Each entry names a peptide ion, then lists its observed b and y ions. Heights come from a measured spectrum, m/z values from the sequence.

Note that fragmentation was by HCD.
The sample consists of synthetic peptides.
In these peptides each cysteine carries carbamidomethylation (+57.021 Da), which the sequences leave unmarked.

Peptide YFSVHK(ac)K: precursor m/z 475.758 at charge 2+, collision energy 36
147.113/0.09 [y1]; 277.176/0.02 [y4 2+]; 311.139/0.16 [b2]; 317.218/0.92 [y2]; 320.692/0.07 [y5 2+]; 394.227/0.11 [y6 2+]; 398.171/0.05 [b3]; 454.277/1.00 [y3]; 553.346/0.22 [y4]; 640.378/0.99 [y5]
787.446/0.36 [y6]

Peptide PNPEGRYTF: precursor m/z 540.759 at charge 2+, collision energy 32
166.086/0.17 [y1]; 212.103/0.38 [b2]; 267.134/0.04 [y2]; 435.211/0.22 [y7 2+]; 492.233/0.01 [y8 2+]; 643.320/0.16 [y5]; 772.362/0.10 [y6]; 869.415/1.00 [y7]; 915.432/0.02 [b8]; 983.458/0.13 [y8]

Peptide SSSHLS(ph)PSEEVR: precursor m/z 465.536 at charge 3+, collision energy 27
175.071/0.30 [b2]; 175.119/0.23 [y1]; 274.187/0.38 [y2]; 358.682/0.26 [y6 2+]; 399.162/0.10 [b4]; 403.230/0.61 [y3]; 512.246/0.07 [b5]; 532.273/1.00 [y4]; 567.253/0.08 [y9 2+]; 610.769/0.36 [y10 2+]
619.305/0.51 [y5]; 654.285/0.23 [y11 2+]; 716.357/0.33 [y6]

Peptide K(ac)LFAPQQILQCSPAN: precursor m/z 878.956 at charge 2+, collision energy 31
133.061/0.03 [y1]; 204.098/0.14 [y2]; 284.197/0.22 [b2]; 301.151/1.00 [y3]; 388.183/0.25 [y4]; 428.240/0.08 [b7 2+]; 431.265/0.35 [b3]; 484.782/0.07 [b8 2+]; 502.302/0.16 [b4]; 548.213/0.11 [y5]
676.272/0.04 [y6]; 727.414/0.04 [b6]; 789.356/0.05 [y7]; 855.472/0.08 [b7]; 968.556/0.25 [b8]; 1081.641/0.12 [b9]

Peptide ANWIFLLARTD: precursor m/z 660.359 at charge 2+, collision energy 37
186.087/0.24 [b2]; 235.092/0.06 [y2]; 372.167/0.35 [b3]; 391.194/0.09 [y3]; 462.231/0.22 [y4]; 485.251/0.03 [b4]; 575.315/0.27 [y5]; 632.319/0.01 [b5]; 688.399/0.34 [y6]; 835.467/1.00 [y7]
948.551/0.37 [y8]; 1134.631/0.09 [y9]

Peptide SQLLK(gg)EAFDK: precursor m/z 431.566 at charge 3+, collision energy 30
147.113/0.28 [y1]; 216.098/1.00 [b2]; 262.140/0.35 [y2]; 329.182/0.34 [b3]; 409.208/0.34 [y3]; 426.217/0.16 [y6 2+]; 442.266/0.08 [b4]; 480.245/0.46 [y4]; 482.759/0.23 [y7 2+]; 539.301/0.11 [y8 2+]
609.288/0.57 [y5]; 851.426/0.34 [y6]; 964.510/0.11 [y7]